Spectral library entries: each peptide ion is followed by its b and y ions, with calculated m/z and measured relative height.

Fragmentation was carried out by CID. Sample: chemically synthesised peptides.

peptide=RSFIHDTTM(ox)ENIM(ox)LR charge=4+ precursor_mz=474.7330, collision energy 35
mz = 435.238, ab = 100, ion = y3
mz = 674.801, ab = 79, ion = b11 2+
mz = 553.258, ab = 56, ion = b9 2+
mz = 548.323, ab = 50, ion = y4
mz = 617.780, ab = 44, ion = b10 2+
mz = 288.203, ab = 38, ion = y2
mz = 429.217, ab = 23, ion = b7 2+
mz = 662.365, ab = 20, ion = y5
mz = 274.665, ab = 14, ion = y4 2+
mz = 536.910, ab = 12, ion = b13 3+
mz = 369.175, ab = 11, ion = b9 3+
mz = 175.119, ab = 11, ion = y1
mz = 731.343, ab = 10, ion = b12 2+
mz = 580.608, ab = 10, ion = y14 3+
mz = 391.209, ab = 9, ion = b3
mz = 791.408, ab = 5, ion = y6
mz = 378.693, ab = 4, ion = b6 2+
mz = 244.140, ab = 4, ion = b2
mz = 570.773, ab = 4, ion = y9 2+
mz = 504.293, ab = 4, ion = b4
mz = 804.861, ab = 4, ion = b13 2+
mz = 396.208, ab = 3, ion = y6 2+
mz = 628.286, ab = 3, ion = y10 2+
mz = 551.597, ab = 2, ion = y13 3+
mz = 218.123, ab = 2, ion = y3 2+
mz = 756.379, ab = 2, ion = b6
mz = 641.352, ab = 2, ion = b5
mz = 520.249, ab = 2, ion = y8 2+
mz = 502.574, ab = 1, ion = y12 3+
mz = 826.892, ab = 1, ion = y13 2+
mz = 196.108, ab = 1, ion = b3 2+
mz = 320.163, ab = 1, ion = b8 3+
mz = 286.480, ab = 1, ion = b7 3+
mz = 214.455, ab = 1, ion = b5 3+
mz = 464.880, ab = 1, ion = y11 3+
mz = 753.358, ab = 1, ion = y12 2+
mz = 144.605, ab = 1, ion = y2 2+
mz = 696.816, ab = 1, ion = y11 2+
mz = 857.426, ab = 1, ion = b7
mz = 861.403, ab = 1, ion = b14 2+
mz = 958.474, ab = 1, ion = b8
mz = 870.408, ab = 1, ion = y14 2+
mz = 1039.491, ab = 1, ion = y8
mz = 938.443, ab = 1, ion = y7

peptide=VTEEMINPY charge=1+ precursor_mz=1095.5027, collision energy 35
mz = 817.376, ab = 100, ion = b7
mz = 703.333, ab = 33, ion = b6
mz = 590.249, ab = 11, ion = b5
mz = 914.429, ab = 8, ion = b8
mz = 393.177, ab = 7, ion = y3
mz = 766.344, ab = 3, ion = y6
mz = 459.209, ab = 2, ion = b4
mz = 506.261, ab = 2, ion = y4
mz = 895.387, ab = 2, ion = y7
mz = 637.301, ab = 1, ion = y5
mz = 330.166, ab = 1, ion = b3
mz = 996.434, ab = 1, ion = y8

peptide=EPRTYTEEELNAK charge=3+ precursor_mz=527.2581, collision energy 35
mz = 703.362, ab = 100, ion = y6
mz = 574.320, ab = 70, ion = y5
mz = 445.277, ab = 58, ion = y4
mz = 352.185, ab = 29, ion = y6 2+
mz = 332.193, ab = 28, ion = y3
mz = 832.405, ab = 24, ion = y7
mz = 416.706, ab = 24, ion = y7 2+
mz = 467.230, ab = 17, ion = y8 2+
mz = 503.727, ab = 14, ion = b8 2+
mz = 218.150, ab = 11, ion = y2
mz = 439.206, ab = 6, ion = b7 2+
mz = 568.249, ab = 5, ion = b9 2+
mz = 484.251, ab = 4, ion = b4
mz = 933.452, ab = 3, ion = y8
mz = 681.812, ab = 3, ion = b11 2+
mz = 717.331, ab = 2, ion = b12 2+
mz = 374.685, ab = 2, ion = b6 2+
mz = 647.315, ab = 2, ion = b5
mz = 223.142, ab = 2, ion = y4 2+
mz = 287.663, ab = 2, ion = y5 2+
mz = 677.336, ab = 1, ion = y11 2+
mz = 548.761, ab = 1, ion = y9 2+
mz = 877.405, ab = 1, ion = b7
mz = 748.362, ab = 1, ion = b6
mz = 383.204, ab = 1, ion = b3
mz = 725.862, ab = 1, ion = y12 2+
mz = 599.285, ab = 1, ion = y10 2+
mz = 227.103, ab = 1, ion = b2
mz = 1006.448, ab = 1, ion = b8
mz = 147.113, ab = 1, ion = y1
mz = 1135.490, ab = 1, ion = b9
mz = 324.161, ab = 1, ion = b5 2+

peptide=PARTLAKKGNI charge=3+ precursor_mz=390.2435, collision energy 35
mz = 519.314, ab = 100, ion = b10 2+
mz = 536.335, ab = 64, ion = y10 2+
mz = 369.735, ab = 38, ion = b7 2+
mz = 433.782, ab = 15, ion = b8 2+
mz = 559.356, ab = 13, ion = y5
mz = 500.817, ab = 12, ion = y9 2+
mz = 630.393, ab = 11, ion = y6
mz = 270.169, ab = 11, ion = b5 2+
mz = 462.293, ab = 11, ion = b9 2+
mz = 610.367, ab = 8, ion = b6
mz = 539.330, ab = 7, ion = b5
mz = 431.261, ab = 7, ion = y4
mz = 315.700, ab = 7, ion = y6 2+
mz = 132.102, ab = 5, ion = y1
mz = 738.462, ab = 5, ion = b7
mz = 305.687, ab = 5, ion = b6 2+
mz = 213.627, ab = 3, ion = b4 2+
mz = 325.198, ab = 3, ion = b3
mz = 372.242, ab = 2, ion = y7 2+
mz = 280.182, ab = 2, ion = y5 2+
mz = 426.246, ab = 2, ion = b4
mz = 303.166, ab = 1, ion = y3
mz = 422.766, ab = 1, ion = y8 2+
mz = 169.097, ab = 1, ion = b2
mz = 743.477, ab = 1, ion = y7
mz = 246.145, ab = 1, ion = y2
mz = 866.557, ab = 1, ion = b8
mz = 163.103, ab = 1, ion = b3 2+
mz = 844.525, ab = 1, ion = y8
mz = 216.134, ab = 1, ion = y4 2+
mz = 923.578, ab = 1, ion = b9